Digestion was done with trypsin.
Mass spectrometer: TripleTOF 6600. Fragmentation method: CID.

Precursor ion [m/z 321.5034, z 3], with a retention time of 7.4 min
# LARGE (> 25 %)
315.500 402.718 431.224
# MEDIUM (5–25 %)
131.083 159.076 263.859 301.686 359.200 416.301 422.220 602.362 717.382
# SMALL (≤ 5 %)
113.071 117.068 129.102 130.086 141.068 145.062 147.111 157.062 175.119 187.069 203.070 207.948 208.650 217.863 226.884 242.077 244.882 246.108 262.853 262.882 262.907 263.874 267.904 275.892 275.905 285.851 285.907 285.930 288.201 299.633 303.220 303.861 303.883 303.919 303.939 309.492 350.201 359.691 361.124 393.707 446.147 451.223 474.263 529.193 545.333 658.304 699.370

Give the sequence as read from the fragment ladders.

The precursor appears at m/z 321.5034 with charge 3+; its neutral mass is 961.488 Da.

From the C-terminus, the y series, with water plus one proton (19.018) as its origin:
y1 147.111: +128.093 = K
y2 303.220: +156.109 = R
y3 416.301: +113.081 = L/I
y4 545.333: +129.032 = E
y5 602.362: +57.029 = G
y6 717.382: +115.020 = D
Subtract the last y ion from the whole peptide (MH+): 245.11 = residues left unassigned

b ladder (N-terminus first), start = proton (1.007):
b2 159.076: +158.069 = a gap (could be A + S, or G + T, in either order)
b3 246.108: +87.032 = S

Together the steps give (158.069 Da)SDGELRK, with each open stretch written as its mass. Mass does not tell L from I, so L stands for either.

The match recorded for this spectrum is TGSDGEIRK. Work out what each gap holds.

158.069 Da is TG, whose residues add up to 158.069.
The whole peptide comes to 961.483 Da, against 961.488 measured.

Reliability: 99%
Identified fragments: 117.068 = int GS-CO | 129.102 = y1-H2O | 130.086 = y1-NH3 | 131.083 = a2 | 141.068 = b2-H2O | 145.062 = int GS | 147.111 = y1 | 159.076 = b2 | 208.650 = y3²⁺ | 246.108 = b3 | 301.686 = y5²⁺ | 303.220 = y2 | 315.500 = parent-H2O³⁺ | 359.200 = y6²⁺ | 393.707 = y7-H2O²⁺ | 402.718 = y7²⁺ | 416.301 = y3 | 422.220 = y8-H2O²⁺ | 431.224 = y8²⁺ | 529.193 = b6-H2O | 545.333 = y4 | 602.362 = y5 | 699.370 = y6-H2O | 717.382 = y6